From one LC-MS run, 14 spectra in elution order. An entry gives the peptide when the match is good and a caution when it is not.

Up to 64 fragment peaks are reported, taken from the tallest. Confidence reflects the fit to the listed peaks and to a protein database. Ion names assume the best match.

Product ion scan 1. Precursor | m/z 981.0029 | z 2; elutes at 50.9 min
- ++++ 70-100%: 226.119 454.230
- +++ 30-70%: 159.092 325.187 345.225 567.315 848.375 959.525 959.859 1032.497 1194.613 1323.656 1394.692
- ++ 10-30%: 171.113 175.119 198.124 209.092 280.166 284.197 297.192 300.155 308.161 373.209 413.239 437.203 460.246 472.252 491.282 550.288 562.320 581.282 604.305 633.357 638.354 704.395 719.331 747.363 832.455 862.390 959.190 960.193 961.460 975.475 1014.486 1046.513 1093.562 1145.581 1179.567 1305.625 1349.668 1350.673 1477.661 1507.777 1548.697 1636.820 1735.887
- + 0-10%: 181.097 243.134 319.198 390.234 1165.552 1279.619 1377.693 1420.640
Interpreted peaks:
319.20  y3 +ATK
390.23  y4 +A
491.28  y5 +T
562.32  y6 +A
633.36  y7 +A
704.40  y8 +A
832.46  y9 +Q
1093.56  y11 +NF
1194.61  y12 +T
1323.66  y13 +E
1394.69  y14 +A
1507.78  y15 +I
1636.82  y16 +E
1735.89  y17 +V
226.12  b2 +(+26)-QA
325.19  b3 +V
454.23  b4 +E
567.32  b5 +I
638.35  b6 +A
373.21  y4-NH3
209.09  b2-NH3
308.16  b3-NH3
437.20  b4-NH3
550.29  b5-NH3
198.12  a2
297.19  a3
171.11  int AV
243.13  int EI
300.16  int AVE
413.24  int AVEI
ID: (+26)-QAVEIAETNFQAAATAATK
Confidence in the match: 80%

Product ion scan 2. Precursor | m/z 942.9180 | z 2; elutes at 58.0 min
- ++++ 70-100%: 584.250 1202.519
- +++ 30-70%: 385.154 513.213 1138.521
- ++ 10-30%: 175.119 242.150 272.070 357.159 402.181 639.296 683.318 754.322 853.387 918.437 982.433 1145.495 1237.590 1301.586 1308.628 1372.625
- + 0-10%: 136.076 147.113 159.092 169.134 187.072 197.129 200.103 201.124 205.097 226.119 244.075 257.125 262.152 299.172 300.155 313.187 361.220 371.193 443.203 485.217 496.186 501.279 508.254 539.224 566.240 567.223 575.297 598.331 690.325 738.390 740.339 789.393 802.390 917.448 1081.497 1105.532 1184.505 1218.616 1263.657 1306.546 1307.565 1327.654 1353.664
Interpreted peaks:
175.12  y1 +R
262.15  y2 +S
361.22  y3 +V
508.25  y4 +M(ox)
639.30  y5 +M
754.32  y6 +D
853.39  y7 +V
982.43  y8 +E
1145.50  y9 +Y
1202.52  y10 +G
1301.59  y11 +V
1372.63  y12 +A
402.18  b3 +C(cam)QL
513.21  b4 +Q(-nh3)
584.25  b5 +A
683.32  b6 +V
740.34  b7 +G
575.30  y5-CH4SO
690.33  y6-CH4SO
789.39  y7-CH4SO
918.44  y8-CH4SO
1081.50  y9-CH4SO
1138.52  y10-CH4SO
1184.51  y10-H2O
1237.59  y11-CH4SO
1308.63  y12-CH4SO
272.07  b2-NH3
385.15  b3-NH3
496.19  b4-NH3
566.24  b5-H2O
567.22  b5-NH3
485.22  a4
242.15  int QL
136.08  imm(Y)
ID: C(cam)QLQ(-nh3)AVGYEVDMM(ox)VSR
Confidence in the match: 45%
Next best: C(cam)Q(-nh3)LQAVGYEVDMM(ox)VSR (30%)

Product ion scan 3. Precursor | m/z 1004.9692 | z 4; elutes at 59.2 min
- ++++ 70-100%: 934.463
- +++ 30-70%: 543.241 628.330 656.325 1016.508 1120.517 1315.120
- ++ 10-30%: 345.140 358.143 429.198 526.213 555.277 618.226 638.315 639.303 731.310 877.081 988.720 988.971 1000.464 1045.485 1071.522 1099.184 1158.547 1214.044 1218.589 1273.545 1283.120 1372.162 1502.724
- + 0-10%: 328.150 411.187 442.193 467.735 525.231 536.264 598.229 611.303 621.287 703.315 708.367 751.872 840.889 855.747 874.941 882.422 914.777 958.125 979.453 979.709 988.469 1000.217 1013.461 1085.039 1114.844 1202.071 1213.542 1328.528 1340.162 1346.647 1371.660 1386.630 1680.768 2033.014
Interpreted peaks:
708.37  y6
934.46  y8 +PE
467.74  y8^2
1071.52  y9 +H
536.26  y9^2
1218.59  y10 +F
1346.65  y11 +Q
751.87  y13^2 +GV
874.94  y15^2 +FV
1016.51  y17^2 +PW
1085.04  y18^2 +H
1158.55  y19^2 +M(ox)
1202.07  y20^2 +S
1315.12  y22^2 +PE
877.08  y22^3
1371.66  y23^2 +L
914.78  y23^3
1120.52  y28^3
429.20  b4
543.24  b5 +N
656.33  b6 +L
882.42  b8 +PE
1013.46  b9 +M
1273.55  b11 +ME
1386.63  b12 +L
1283.12  y22-CH4SO^2
411.19  b4-H2O
525.23  b5-H2O
526.21  b5-NH3
638.32  b6-H2O
639.30  b6-NH3
628.33  a6
988.47  p-CH4SO^4
1000.22  p-NH3^4
328.15  int PTE
345.14  int TEN
358.14  int PEM
442.19  int PTEN
555.28  int PTENL
598.23  int PESM(ox)H
618.23  int PEMME
731.31  int PEMMEL
988.72  p-CH4SO^4 isotope
988.97  p-CH4SO^4 2nd isotope
1000.46  p-NH3^4 isotope
1372.16  y23^2 isotope
ID: TPTENLPEMMELPESM(ox)HPWFVGVQFHPEFTSTPR isolated at M+2
Confidence in the match: 98%
Modifications: oxidation on M16
Explained intensity: 84%
Order not shown by the fragments: T1-E4, P7-E8, M10-E11, P13-E14, P18-W19, F20-V21, G22-V23, P27-E28, F29-R34

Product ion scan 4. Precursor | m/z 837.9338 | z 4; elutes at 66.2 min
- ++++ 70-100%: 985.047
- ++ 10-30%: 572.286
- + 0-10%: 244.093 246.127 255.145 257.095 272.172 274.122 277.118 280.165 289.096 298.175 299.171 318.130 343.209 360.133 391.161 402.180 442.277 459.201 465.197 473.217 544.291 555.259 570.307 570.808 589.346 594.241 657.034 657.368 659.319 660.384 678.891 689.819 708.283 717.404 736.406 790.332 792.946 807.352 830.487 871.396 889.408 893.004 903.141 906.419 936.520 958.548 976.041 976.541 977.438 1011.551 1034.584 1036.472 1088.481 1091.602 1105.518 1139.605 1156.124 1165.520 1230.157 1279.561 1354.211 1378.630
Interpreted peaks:
272.17  y2 +PR
343.21  y3 +A
442.28  y4 +V
589.35  y5 +F
660.38  y6 +A
717.40  y7 +G
830.49  y8 +L
958.55  y9 +Q
678.89  y12^2 +RLE
736.41  y13^2 +D
792.95  y14^2 +L
893.00  y16^2 +LS
936.52  y17^2 +S
985.05  y18^2 +P
657.03  y18^3
1034.58  y19^2 +V
1091.60  y20^2 +N
1156.12  y21^2 +E
274.12  b2 +LC(cam)
402.18  b3 +Q
473.22  b4 +A
572.29  b5 +V
659.32  b6 +S
889.41  b8 +TE
1036.47  b9 +F
1165.52  b10 +E
1279.56  b11 +N
1378.63  b12 +V
255.15  y2-NH3
976.04  y18-H2O^2
976.54  y18-NH3^2
555.26  b5-NH3
871.40  b8-H2O
246.13  a2
544.29  a5
244.09  int EN
277.12  int EF
280.17  int PSL-H2O
289.10  int C(cam)Q
298.18  int PSL
299.17  int QAV
318.13  int STE
360.13  int C(cam)QA
391.16  int FEN
459.20  int C(cam)QAV
465.20  int STEF
657.37  y18^3 isotope
ID: LC(cam)QAVSTEFENVPSLSLDRLEQLGAFVAPR isolated at M+2
Confidence in the match: 99%
Modifications: carbamidomethylation on C2
Explained intensity: 89%
Order not shown by the fragments: L1-C2, T7-E8, L15-S16, R19-E21, P29-R30

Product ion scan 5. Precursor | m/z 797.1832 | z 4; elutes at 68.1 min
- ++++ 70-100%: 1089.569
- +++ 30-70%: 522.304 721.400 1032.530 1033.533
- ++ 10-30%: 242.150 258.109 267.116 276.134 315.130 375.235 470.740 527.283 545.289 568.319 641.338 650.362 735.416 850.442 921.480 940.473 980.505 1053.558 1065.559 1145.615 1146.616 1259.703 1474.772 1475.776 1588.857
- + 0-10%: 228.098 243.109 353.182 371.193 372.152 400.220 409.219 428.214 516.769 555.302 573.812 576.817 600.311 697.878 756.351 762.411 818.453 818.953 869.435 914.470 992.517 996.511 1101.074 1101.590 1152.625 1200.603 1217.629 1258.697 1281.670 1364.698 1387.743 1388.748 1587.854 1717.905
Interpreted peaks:
409.22  y3 +AYR
522.30  y4 +L
735.42  y6 +NV
850.44  y7 +D
921.48  y8 +A
992.52  y9 +A
1089.57  y10 +P
545.29  y10^2
1217.63  y11 +Q
1364.70  y12 +F
940.47  b9
470.74  b9^2
1053.56  b10 +L
527.28  b10^2
1152.63  b11 +V
576.82  b11^2
1281.67  b12 +E
641.34  b12^2
697.88  b13^2 +L
818.45  b15^2 +QI
1200.60  y11-NH3
600.31  y11-H2O^2
242.15  int LQ
258.11  int QE
276.13  int FQ
353.18  int QEL-H2O
371.19  int QEL
372.15  int AADN
818.95  b15^2 isotope
ID: ALSAKDPQELVELQIALFQPAADNVLAYR isolated at M+2
Confidence in the match: 99%
Modifications: none
Explained intensity: 46%
Order not shown by the fragments: A1-E9, Q14-I15, A16-L17, N24-V25, A27-R29

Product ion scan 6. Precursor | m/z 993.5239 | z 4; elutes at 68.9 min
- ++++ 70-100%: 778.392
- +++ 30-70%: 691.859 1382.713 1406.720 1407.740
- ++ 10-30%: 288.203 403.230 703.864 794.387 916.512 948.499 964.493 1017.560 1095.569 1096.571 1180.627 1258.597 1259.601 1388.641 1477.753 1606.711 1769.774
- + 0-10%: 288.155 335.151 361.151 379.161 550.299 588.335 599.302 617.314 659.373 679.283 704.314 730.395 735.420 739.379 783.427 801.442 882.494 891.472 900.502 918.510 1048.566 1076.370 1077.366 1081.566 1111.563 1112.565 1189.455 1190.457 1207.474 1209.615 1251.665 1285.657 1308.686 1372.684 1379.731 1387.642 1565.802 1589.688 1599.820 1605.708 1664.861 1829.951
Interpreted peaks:
588.34  y5
659.37  y6 +A
916.51  y9 +GSI
1017.56  y10 +T
1180.63  y11 +Y
1406.72  y13 +PE
703.86  y13^2
1477.75  y14 +A
739.38  y14^2
288.16  b3 +STV
617.31  b6 +LSE
730.40  b7 +I
801.44  b8 +A
900.50  b9 +V
1829.95  b19
1599.82  b32^2
599.30  b6-H2O
783.43  b8-H2O
882.49  b9-H2O
ID: STVLSEIAVVDAGAASAMRPPALWVAPEYTGSIAALEQK isolated at M+1
Confidence in the match: 90%
Modifications: none
Explained intensity: 27%
Order not shown by the fragments: S1-V3, L4-E6, V10-R19, P20-V25, P27-E28, G31-S32, A35-K39

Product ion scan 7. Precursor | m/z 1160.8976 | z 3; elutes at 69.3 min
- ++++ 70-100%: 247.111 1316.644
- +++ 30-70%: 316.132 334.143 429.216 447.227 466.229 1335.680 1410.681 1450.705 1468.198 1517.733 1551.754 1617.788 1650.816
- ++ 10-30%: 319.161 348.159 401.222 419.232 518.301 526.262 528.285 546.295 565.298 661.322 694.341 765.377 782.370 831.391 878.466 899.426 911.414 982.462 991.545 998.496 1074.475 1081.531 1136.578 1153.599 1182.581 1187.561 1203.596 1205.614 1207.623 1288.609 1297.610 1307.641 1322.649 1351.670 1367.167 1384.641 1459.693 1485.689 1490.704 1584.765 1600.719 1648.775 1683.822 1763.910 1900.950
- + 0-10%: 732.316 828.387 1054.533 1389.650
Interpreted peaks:
319.16  y3 +GDK
466.23  y4 +F
565.30  y5 +V
694.34  y6 +E
765.38  y7 +A
878.47  y8 +L
991.55  y9 +L
1207.62  y11 +SE
1335.68  y13 +GA
1450.71  y14 +N(deam)
1551.75  y15 +T
1650.82  y16 +V
1763.91  y17 +L
1900.95  y18 +H
1203.60  y22^2
1316.64  y24^2 +PE
1367.17  y25^2 +T
1410.68  y26^2 +S
1468.20  y27^2 +N(deam)
1517.73  y28^2 +V
1617.79  y30^2 +SL
247.11  b2 +VM(ox)
334.14  b3 +S
447.23  b4 +L
546.30  b5 +V
661.32  b6 +N(deam)
1307.64  y24-H2O^2
1459.69  y27-NH3^2
316.13  b3-H2O
429.22  b4-H2O
528.29  b5-H2O
831.39  b8-H2O
419.23  a4
518.30  a5
348.16  int M(ox)SL
732.32  int PEFTEQ
ID: VM(ox)SLVN(deam)STPEFTEQHLVTN(deam)GASELLAEVFGDK
Confidence in the match: 99%
Modifications: oxidation on M2, deamidation on N6 and deamidation on N19
Explained intensity: 75%
Order not shown by the fragments: V1-M2, P9-E10, F11-Q14, G20-A21, S22-E23, G30-K32

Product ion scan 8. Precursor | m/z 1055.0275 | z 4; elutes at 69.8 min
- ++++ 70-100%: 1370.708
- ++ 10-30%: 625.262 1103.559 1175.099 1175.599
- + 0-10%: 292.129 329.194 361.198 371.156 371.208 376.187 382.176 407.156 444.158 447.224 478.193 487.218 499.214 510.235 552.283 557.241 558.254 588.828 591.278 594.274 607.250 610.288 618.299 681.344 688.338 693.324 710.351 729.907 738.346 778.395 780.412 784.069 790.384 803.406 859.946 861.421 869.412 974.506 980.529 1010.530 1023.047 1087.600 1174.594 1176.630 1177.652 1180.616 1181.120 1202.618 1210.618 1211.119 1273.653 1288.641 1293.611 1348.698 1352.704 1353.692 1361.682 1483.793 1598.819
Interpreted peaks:
594.27  y5
778.40  y7 +AI
1103.56  y10 +PEV
552.28  y10^2
1174.59  y11 +A
1288.64  y12 +N
558.25  b10^2
1293.61  b25-NH3^2
1175.60  y11 isotope
ID: LKPDQMQGGC(cam)FSISSLGGLGGTYFTPIINAPEVAIMGVC(cam)K isolated at M+3
Confidence in the match: 40%
Next best: LKPDQMQGGC(cam)FSISSLGGIGGTYFTPIINAPEVAIMGVC(cam)K isolated at M+3 (15%)

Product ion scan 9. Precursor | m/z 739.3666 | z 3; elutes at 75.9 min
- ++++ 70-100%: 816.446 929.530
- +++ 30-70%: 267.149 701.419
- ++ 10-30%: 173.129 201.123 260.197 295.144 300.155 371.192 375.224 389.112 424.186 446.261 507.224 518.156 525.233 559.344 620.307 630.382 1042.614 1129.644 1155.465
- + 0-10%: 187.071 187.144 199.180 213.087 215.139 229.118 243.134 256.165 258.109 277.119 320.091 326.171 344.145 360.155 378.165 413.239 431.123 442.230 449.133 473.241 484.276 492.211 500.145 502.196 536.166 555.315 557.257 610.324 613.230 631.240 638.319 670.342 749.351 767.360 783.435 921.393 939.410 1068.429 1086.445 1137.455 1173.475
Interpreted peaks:
260.20  y2 +LK
375.22  y3 +D
446.26  y4 +A
559.34  y5 +L
630.38  y6 +A
701.42  y7 +A
816.45  y8 +D
929.53  y9 +L
1042.61  y10 +I
1129.64  y11 +S
295.14  b2 +FF
424.19  b3 +E
525.23  b4 +T
638.32  b5 +I
767.36  b6 +E
939.41  b8 +N(deam)G
1086.45  b9 +M(ox)
1173.48  b10 +S
507.22  b4-H2O
620.31  b5-H2O
749.35  b6-H2O
921.39  b8-H2O
1068.43  b9-H2O
1155.47  b10-H2O
267.15  a2
610.32  a5
173.13  int SI-CO
187.07  int DA
187.14  int TI-CO
201.12  int SI
215.14  int TI
229.12  int LD
243.13  int IE
256.17  int AAL
258.11  int DAA
277.12  int FE
300.16  int LDA
320.09  int N(deam)GM(ox)
360.16  int FET-H2O
371.19  int LDAA
378.17  int FET
413.24  int ILDA
449.13  int EN(deam)GM(ox)
ID: FFETIEN(deam)GM(ox)SILDAALADLK isolated at M+1
Confidence in the match: 90%
Modifications: deamidation on N7 and oxidation on M9
Explained intensity: 84%
Order not shown by the fragments: N7-G8, L19-K20

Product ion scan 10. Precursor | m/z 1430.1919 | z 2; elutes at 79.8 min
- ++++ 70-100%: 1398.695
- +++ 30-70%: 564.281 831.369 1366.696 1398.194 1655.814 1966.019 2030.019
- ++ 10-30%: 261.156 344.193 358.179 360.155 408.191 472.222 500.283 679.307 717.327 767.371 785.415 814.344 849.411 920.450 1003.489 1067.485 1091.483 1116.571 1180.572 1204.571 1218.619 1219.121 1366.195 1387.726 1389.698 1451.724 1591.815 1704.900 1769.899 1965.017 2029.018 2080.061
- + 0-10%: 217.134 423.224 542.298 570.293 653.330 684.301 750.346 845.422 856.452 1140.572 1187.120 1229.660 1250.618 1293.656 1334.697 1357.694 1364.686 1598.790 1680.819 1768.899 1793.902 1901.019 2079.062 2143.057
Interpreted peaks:
261.16  y2 +NK
1067.49  y10
1180.57  y11 +L
1293.66  y12 +L
1364.69  y13 +A
1451.72  y14 +S
1598.79  y15 +F
1655.81  y16 +G
1768.90  y17 +L
2029.02  y19 +PY
2143.06  y20 +N
1250.62  y23^2 +PLM(ox)
360.16  b3 +FPD
570.29  b5 +PL
717.33  b6 +M(ox)
831.37  b7 +N
1091.48  b9 +PY
1204.57  b10 +L
1218.62  y23-CH4SO^2
653.33  b6-CH4SO
767.37  b7-CH4SO
814.34  b7-NH3
1140.57  b10-CH4SO
217.13  a2
542.30  a5
1398.19  p-CH4SO^2
358.18  int PLM(ox)
423.22  int PDPL
472.22  int PLM(ox)N
684.30  int PDPLM(ox)N
1219.12  y23-CH4SO^2 isotope
1398.70  p-CH4SO^2 isotope
1769.90  y17 isotope
2030.02  y19 isotope
ID: FPDPLM(ox)NPYLGFSALLMAGLDGVM(diox)NK
Confidence in the match: 50%
Next best: FPDPLM(ox)NPYLGFSALLM(diox)AGLDGVMNK (35%)

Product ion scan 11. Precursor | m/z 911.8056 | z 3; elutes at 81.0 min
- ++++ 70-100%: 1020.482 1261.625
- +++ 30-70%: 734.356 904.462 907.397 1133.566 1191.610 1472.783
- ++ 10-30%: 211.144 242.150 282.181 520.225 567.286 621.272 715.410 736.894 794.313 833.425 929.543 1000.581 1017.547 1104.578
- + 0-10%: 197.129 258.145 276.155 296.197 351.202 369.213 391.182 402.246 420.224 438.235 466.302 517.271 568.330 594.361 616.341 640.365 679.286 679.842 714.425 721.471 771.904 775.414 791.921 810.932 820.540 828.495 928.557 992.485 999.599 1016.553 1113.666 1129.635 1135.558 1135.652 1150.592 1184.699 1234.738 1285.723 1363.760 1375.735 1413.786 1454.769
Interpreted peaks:
276.16  y2 +EK
391.18  y3 +D
520.23  y4 +E
621.27  y5 +T
734.36  y6 +L
833.43  y7 +V
904.46  y8 +A
1017.55  y9 +L
1104.58  y10 +S
1191.61  y11 +S
1375.74  y13 +LA
1472.78  y14 +P
736.89  y14^2
679.29  b6
794.31  b7 +D
907.40  b8 +L
1020.48  b9 +I
1133.57  b10 +L
567.29  b10^2
1261.63  b11 +Q
679.84  b12^2 +P
771.90  b14^2 +LA
258.15  y2-H2O
1454.77  y14-H2O
791.92  y15-H2O^2
992.49  a9
211.14  int PL
242.15  int LQ
282.18  int PLA
369.21  int PLAS
ID: C(pyrocam)GLEVHDLILQPLASSLAVLTEDEK
Confidence in the match: 70%

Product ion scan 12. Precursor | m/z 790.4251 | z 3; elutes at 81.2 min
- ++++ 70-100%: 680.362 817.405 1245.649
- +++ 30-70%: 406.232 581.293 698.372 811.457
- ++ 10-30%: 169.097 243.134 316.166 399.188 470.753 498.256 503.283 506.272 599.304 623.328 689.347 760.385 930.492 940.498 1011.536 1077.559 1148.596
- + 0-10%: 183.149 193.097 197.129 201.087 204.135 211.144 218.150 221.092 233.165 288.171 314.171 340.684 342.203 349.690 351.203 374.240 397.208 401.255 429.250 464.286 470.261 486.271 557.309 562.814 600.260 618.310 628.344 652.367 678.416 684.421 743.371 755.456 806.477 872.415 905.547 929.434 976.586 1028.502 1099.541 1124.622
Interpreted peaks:
218.15  y2 +AK
374.24  y4 +GV
503.28  y5 +E
618.31  y6 +D
689.35  y7 +A
760.39  y8 +A
817.41  y9 +G
930.49  y10 +L
1077.56  y11 +F
1148.60  y12 +A
1245.65  y13 +P
623.33  y13^2
197.13  b2 +(+26)-LG
399.19  b4 +SD
498.26  b5 +V
599.30  b6 +T
698.37  b7 +V
811.46  b8 +L
940.50  b9 +E
1011.54  b10 +A
1124.62  b11 +L
581.29  b6-H2O
680.36  b7-H2O
470.26  a5
169.10  int PA
183.15  int LP-CO
201.09  int EA
211.14  int LP
243.13  int LE
314.17  int LEA
316.17  int PAF
342.20  int VLE
429.25  int LPAF
486.27  int PAFLG
557.31  int PAFLGA
ID: (+26)-LGSDVTVLEALPAFLGAADEGVAK
Confidence in the match: 85%
Modifications: an acetaldehyde adduct on the N-terminus
Explained intensity: 79%
Order not shown by the fragments: L1-G2, S3-D4, G21-V22, A23-K24

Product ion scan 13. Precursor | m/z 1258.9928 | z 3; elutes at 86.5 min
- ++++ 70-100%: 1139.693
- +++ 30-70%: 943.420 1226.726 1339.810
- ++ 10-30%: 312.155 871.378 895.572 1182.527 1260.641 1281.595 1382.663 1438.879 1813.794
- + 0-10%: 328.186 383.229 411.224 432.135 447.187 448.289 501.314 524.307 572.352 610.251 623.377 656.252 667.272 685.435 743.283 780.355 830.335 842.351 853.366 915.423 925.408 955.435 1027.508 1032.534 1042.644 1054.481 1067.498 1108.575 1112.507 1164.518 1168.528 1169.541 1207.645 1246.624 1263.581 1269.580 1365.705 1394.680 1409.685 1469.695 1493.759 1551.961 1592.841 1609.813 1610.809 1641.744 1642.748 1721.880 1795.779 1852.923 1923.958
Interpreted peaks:
501.31  y5
572.35  y6 +A
685.44  y7 +L
895.57  y9 +PI
448.29  y9^2
1042.64  y10 +F
1139.69  y11 +P
1226.73  y12 +S
1339.81  y13 +L
1438.88  y14 +V
1551.96  y15 +L
447.19  b4
610.25  b5 +Y
667.27  b6 +G
830.34  b7 +Y
943.42  b8 +I
1168.53  b10 +PQ
1269.58  b11 +T
1382.66  b12 +L
1469.70  b13 +S
1641.74  b15 +GD
1813.79  b17 +GD
925.41  b8-H2O
1795.78  b17-H2O
915.42  a8
312.16  int DPV
328.19  int DVL
411.22  int PVDV
524.31  int PVDVL
623.38  int PVDVLV
1642.75  b15 isotope
ID: YPAN(deam)YGYIPQTLSGDGDPVDVLVLSPFPILAGAVVR
Confidence in the match: 95%
Modifications: deamidation on N4
Explained intensity: 71%
Order not shown by the fragments: Y1-N4, P9-Q10, G14-D15, G16-D17, P18-V21, P28-I29, G32-R36

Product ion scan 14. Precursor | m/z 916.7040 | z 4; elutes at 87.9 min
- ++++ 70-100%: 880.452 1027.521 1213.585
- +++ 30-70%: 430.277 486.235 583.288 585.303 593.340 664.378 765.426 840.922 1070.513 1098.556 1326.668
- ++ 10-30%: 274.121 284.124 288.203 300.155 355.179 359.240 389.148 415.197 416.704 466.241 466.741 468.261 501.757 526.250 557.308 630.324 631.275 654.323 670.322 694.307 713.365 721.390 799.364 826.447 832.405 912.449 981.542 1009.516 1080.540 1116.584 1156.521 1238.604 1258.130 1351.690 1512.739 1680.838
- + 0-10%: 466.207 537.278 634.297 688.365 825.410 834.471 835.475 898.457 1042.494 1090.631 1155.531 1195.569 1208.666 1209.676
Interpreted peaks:
288.20  y2 +LR
359.24  y3 +A
430.28  y4 +A
593.34  y5 +Y
664.38  y6 +A
765.43  y7 +T
880.45  y8 +D
1027.52  y9 +F
1098.56  y10 +A
1213.59  y11 +D
1326.67  y12 +L
1512.74  y13 +W
1680.84  y15 +PA
840.92  y15^2
300.16  b3 +GIE
486.24  b4 +W
585.30  b5 +V
713.37  b6 +Q
826.45  b7 +I
1070.51  b9 +DE
1238.60  b11 +PA
1351.69  b12 +L
1009.52  y9-H2O
1080.54  y10-H2O
1195.57  y11-H2O
832.41  y15-NH3^2
557.31  a5
274.12  int LC(cam)
355.18  int PAW
389.15  int C(cam)LD
415.20  int EWV
468.26  int PAWL
583.29  int PAWLD
654.32  int PAWLDA
670.32  int PALC(cam)LD
ID: GIEWVQIDEPALC(cam)LDLEPAWLDAFDTAYAALR isolated at M+2
Confidence in the match: 99%
Modifications: carbamidomethylation on C13
Explained intensity: 76%
Order not shown by the fragments: G1-E3, D8-E9, P10-A11, C13-E17, P18-A19, L31-R32

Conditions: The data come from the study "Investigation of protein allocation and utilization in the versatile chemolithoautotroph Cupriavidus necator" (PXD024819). The sample was prepared from Cupriavidus necator H16. Experimental condition: strain: H16 (DSM 428); genome: GCA_000009285.2; material: whole cells; setting: chemostat steady state; medium: minimal medium, ammonium limitation (fructose carbon source); dilution rate: 0.25 per hour. Digestion of the proteins employed trypsin. The fragmentation method was HCD, and the measurements were made on Q Exactive HF.